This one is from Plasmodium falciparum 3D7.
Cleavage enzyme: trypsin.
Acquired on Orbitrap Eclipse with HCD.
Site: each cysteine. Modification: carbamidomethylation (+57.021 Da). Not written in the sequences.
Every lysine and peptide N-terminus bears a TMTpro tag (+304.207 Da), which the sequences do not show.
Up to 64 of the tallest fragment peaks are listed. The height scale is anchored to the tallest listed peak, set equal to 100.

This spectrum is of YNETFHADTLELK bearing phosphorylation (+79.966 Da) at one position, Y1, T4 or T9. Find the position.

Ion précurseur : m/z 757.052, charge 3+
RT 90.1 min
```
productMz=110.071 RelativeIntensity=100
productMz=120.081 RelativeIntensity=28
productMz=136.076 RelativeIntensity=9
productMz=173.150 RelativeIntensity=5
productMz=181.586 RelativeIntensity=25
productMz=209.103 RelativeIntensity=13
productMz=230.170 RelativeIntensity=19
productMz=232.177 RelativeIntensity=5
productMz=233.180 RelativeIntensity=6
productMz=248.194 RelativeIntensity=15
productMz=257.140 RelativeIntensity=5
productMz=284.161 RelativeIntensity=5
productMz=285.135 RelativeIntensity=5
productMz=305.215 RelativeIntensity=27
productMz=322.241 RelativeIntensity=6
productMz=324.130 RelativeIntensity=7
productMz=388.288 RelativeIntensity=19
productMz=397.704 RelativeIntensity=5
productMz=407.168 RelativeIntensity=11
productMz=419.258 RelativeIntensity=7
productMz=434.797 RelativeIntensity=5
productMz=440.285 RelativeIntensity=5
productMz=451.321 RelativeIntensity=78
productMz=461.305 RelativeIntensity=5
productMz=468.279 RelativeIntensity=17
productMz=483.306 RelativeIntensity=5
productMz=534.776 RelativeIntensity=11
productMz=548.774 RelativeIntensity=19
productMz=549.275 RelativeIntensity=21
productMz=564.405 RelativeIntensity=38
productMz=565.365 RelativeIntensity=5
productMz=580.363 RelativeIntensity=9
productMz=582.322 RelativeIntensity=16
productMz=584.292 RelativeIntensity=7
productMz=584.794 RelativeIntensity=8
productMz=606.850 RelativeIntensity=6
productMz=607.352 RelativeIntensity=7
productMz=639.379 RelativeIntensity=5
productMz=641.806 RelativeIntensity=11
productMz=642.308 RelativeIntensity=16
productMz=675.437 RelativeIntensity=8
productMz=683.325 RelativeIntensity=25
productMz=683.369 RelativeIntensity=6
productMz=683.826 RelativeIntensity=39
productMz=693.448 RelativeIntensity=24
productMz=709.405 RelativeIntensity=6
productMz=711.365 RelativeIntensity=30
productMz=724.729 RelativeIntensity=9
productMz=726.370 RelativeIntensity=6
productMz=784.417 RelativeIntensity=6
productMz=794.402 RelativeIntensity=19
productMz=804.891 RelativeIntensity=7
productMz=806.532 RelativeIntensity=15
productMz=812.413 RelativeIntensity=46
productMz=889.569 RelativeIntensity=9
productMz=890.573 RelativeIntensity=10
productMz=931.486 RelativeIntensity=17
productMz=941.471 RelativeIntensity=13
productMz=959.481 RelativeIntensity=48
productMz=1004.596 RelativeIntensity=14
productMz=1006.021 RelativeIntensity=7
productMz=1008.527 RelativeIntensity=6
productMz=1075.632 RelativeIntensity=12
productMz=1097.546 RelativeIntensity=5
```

With the modification on T9 there is a fit to b6²⁺ at 548.774, b4 at 812.413 and b5 at 959.481; with it on T4 there is not. There is a fit between b3 at 711.365, b4 at 812.413 and b5 at 959.481 and T9, and none between b3 at 711.365, b4 at 812.413 and b5 at 959.481 and Y1. site: T9 | peptide: YNETFHADT(+79.97)LELK.

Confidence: 99%
Matched peaks: 110.07 is immonium H | 120.08 is immonium F | 136.08 is immonium Y | 209.10 is int(HA) | 257.14 is int(FH-CO) | 285.14 is int(FH) | 305.22 is intact tag | 324.13 is int(HAD) | 440.29 is a1 | 451.32 is y1 | 468.28 is b1 | 548.77 is b6²⁺ | 549.28 is b6²⁺ M+1 | 564.41 is y2 | 582.32 is b2 | 584.29 is b7²⁺ | 584.79 is b7²⁺ M+1 | 606.85 is y8-H3PO4²⁺ | 607.35 is y8-H3PO4²⁺ M+1 | 641.81 is b8²⁺ | 642.31 is b8²⁺ M+1 | 675.44 is y3-H2O | 683.33 is b9-H3PO4²⁺ | 683.37 is a3 | 683.83 is b9-H3PO4²⁺ M+1 | 693.45 is y3 | 711.37 is b3 | 784.42 is a4 | 794.40 is b4-H2O | 806.53 is y4 | 812.41 is b4 | 889.57 is y5-H3PO4 | 890.57 is y5-H3PO4 M+1 | 931.49 is a5 | 941.47 is b5-H2O | 959.48 is b5 | 1004.60 is y6-H3PO4 | 1075.63 is y7-H3PO4